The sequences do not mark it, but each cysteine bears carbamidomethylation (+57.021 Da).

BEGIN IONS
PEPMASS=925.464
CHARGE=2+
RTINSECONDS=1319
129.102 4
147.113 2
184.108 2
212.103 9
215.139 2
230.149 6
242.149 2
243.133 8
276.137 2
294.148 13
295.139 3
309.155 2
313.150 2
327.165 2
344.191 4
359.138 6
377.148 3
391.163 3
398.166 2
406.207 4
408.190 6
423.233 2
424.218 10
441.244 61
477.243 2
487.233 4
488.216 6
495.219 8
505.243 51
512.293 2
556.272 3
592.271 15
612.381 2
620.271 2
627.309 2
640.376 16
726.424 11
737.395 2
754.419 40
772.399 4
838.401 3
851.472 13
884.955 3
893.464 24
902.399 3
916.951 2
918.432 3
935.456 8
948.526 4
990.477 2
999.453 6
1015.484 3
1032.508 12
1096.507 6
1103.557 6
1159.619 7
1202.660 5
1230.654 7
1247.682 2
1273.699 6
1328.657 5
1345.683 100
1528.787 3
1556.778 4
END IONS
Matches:
- IELQRNPPPNADPNM(+15.99)K, 0.99
Modified residues: oxidation on M15 | Matched intensity: 91% | From protein: Far upstream element-binding protein 1 (FUBP1, Q96AE4) | Residues: 410-425 | Protein's organism: Homo sapiens | Neutral mass: 1848.913 Da | Order not shown by the fragments: I1-E2, L3-R5, P9-N10
Identified fragments: y1 147.113; y2 294.148; y3 408.190; y4 505.243; y5 620.271; y8 902.399; y9 999.453; y10 1096.507; b2 243.133; b5 640.376; b6 754.419; b7 851.472; b8 948.526; b10 1159.619; b11 1230.654; b12 1345.683; b14 1556.778; y1-H2O 129.102; y2-CH4SO 230.149; y2-H2O 276.137; y3-CH4SO 344.191; y3-NH3 391.163; y4-CH4SO 441.244; y4-H2O 487.233; y4-NH3 488.216; y5-CH4SO 556.272; y6-CH4SO 627.309; y8-CH4SO 838.401; y9-CH4SO 935.456; y10-CH4SO 1032.508; b6-NH3 737.395; b12-NH3 1328.657; a2 215.139; a5 612.381; a6 726.424; a11 1202.660; a14 1528.787; parent-CH4SO++ 893.464; parent-NH3++ 916.951; internal NP-CO 184.108; internal NP 212.103; internal LQ 242.149; internal NPP 309.155; internal PNM(+15.99) 359.138; internal PNAD 398.166; internal NPPP 406.207; internal PPPNA 477.243; internal PPNAD 495.219; internal LQRN 512.293; internal PPPNAD 592.271

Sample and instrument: Species sampled: Homo sapiens. Conditions of this sample: clinical group: histologically normal; time: fetal; material: testis; extract: basic reversed-phase peptide fractionation; method: basic reversed-phase fractionation, LTQ Orbitrap Elite; fraction: 25. Proteolytic enzyme: trypsin. Fragmentation was done with HCD.